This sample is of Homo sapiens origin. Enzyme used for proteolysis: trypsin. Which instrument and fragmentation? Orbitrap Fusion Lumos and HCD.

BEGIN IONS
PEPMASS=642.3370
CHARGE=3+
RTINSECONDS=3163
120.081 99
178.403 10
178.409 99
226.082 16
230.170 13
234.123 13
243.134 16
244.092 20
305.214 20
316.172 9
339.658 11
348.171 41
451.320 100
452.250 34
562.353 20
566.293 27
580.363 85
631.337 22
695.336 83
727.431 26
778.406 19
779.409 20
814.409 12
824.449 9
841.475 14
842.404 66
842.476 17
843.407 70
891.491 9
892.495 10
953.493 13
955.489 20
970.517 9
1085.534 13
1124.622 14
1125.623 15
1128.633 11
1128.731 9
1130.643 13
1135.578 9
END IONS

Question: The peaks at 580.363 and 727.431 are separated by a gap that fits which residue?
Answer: Gap 147.068: phenylalanine (F), residue mass 147.068.

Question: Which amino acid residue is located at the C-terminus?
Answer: Lysine, K.

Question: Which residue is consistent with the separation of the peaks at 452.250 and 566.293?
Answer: gap=114.043; residue=asparagine (N); residue mass=114.043

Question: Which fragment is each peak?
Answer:
mz,ion
451.320,y1
580.363,y2
727.431,y3
841.475,y4
970.517,y5
452.250,b1
566.293,b2
695.336,b3
842.404,b4
955.489,b5
562.353,y2-H2O
824.449,y4-NH3
953.493,y5-NH3
631.337,b3-CH4SO
778.406,b4-CH4SO
891.491,b5-CH4SO
814.409,a4
226.082,int NE-H2O
243.134,int LE
244.092,int NE
120.081,immonium F
305.214,intact tag
843.407,b4 M+1

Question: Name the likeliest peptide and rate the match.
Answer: [TMTpro]-M[Oxidation]NEFLENFEK[TMTpro] [very high, 99%]

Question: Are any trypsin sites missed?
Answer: No.

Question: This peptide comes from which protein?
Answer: Protein NipSnap homolog 3A (NIPSNAP3A, Q9UFN0), residues 49 to 58.

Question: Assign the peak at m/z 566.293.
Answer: What appears at m/z 566.293 is b2, namely the first 2 residues (MN), charge 1+.